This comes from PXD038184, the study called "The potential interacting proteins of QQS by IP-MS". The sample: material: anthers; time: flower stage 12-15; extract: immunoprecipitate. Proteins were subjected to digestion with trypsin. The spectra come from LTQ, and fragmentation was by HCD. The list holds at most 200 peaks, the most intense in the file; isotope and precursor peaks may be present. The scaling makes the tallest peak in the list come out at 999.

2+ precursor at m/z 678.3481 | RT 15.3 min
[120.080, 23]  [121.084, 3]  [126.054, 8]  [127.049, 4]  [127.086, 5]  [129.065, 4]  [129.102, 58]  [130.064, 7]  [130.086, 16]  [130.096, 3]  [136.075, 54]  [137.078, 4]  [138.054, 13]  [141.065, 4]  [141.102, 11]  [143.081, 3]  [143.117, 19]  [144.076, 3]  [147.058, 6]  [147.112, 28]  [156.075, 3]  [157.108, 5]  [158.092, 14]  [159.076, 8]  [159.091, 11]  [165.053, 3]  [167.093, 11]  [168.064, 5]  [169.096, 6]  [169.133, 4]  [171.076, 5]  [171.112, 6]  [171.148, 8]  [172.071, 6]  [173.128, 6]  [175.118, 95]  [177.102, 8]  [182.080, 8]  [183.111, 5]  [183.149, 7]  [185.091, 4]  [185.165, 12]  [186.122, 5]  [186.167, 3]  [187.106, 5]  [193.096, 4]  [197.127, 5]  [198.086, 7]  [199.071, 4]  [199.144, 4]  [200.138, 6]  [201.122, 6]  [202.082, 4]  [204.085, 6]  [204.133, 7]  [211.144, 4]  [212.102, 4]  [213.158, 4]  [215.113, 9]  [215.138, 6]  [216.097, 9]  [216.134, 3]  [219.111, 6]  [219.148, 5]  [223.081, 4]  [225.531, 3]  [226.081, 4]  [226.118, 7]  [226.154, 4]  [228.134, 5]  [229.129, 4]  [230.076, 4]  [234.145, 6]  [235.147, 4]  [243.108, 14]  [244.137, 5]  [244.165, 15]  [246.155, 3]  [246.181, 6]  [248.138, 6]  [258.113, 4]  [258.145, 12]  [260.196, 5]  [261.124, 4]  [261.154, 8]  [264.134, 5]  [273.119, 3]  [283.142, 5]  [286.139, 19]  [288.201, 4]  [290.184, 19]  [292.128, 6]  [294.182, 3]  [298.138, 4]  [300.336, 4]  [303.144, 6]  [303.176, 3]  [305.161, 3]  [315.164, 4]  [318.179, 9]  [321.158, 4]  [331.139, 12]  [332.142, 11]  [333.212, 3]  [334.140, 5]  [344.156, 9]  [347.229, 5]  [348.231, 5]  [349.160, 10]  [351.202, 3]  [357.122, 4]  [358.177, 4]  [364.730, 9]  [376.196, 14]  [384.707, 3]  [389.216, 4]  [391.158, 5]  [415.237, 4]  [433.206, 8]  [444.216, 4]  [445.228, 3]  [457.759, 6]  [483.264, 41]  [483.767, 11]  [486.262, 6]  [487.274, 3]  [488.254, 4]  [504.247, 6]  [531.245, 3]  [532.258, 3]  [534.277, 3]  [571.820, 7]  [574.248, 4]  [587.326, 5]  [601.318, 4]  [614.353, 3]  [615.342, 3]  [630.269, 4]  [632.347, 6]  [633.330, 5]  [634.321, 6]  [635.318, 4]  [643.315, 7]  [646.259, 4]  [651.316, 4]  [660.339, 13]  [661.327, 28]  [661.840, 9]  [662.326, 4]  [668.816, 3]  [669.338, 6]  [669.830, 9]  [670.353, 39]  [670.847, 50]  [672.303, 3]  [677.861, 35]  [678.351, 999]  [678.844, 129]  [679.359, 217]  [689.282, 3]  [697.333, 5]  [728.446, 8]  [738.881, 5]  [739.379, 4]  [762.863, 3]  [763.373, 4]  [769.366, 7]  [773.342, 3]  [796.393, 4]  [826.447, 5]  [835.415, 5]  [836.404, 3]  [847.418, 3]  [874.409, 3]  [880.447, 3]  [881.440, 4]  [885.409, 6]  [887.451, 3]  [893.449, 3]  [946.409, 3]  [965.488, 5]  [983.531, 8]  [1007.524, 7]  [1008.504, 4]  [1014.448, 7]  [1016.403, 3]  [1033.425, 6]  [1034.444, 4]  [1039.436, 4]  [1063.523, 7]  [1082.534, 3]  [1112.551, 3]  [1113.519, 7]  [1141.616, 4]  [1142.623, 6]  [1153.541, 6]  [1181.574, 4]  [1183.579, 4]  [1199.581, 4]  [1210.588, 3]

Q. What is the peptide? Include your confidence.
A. SRFPVPPPEC[Propionamide]R - 90%

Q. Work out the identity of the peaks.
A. y1 at 175.118, y2 at 349.160, y5 at 672.303, y6 at 769.366, y8 at 965.488, y9 at 1112.551, b2 at 244.137, b4 at 488.254, b5 at 587.326, b9 at 1007.524, b10 at 1181.574, y1-H2O at 157.108, y1-NH3 at 158.092, parent-H2O++ at 669.338, parent-NH3++ at 669.830, imm F at 120.080, imm F iso1 at 121.084

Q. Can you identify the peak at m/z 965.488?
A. m/z 965.488 is identified as y8, representing the last 8 residues (PVPPPECR), charge 1+.

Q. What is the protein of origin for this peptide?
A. Probable xyloglucan endotransglucosylase/hydrolase protein 6 (XTH6, Q8LF99), residues 281 to 291 (other genes whose proteins hold it: 3).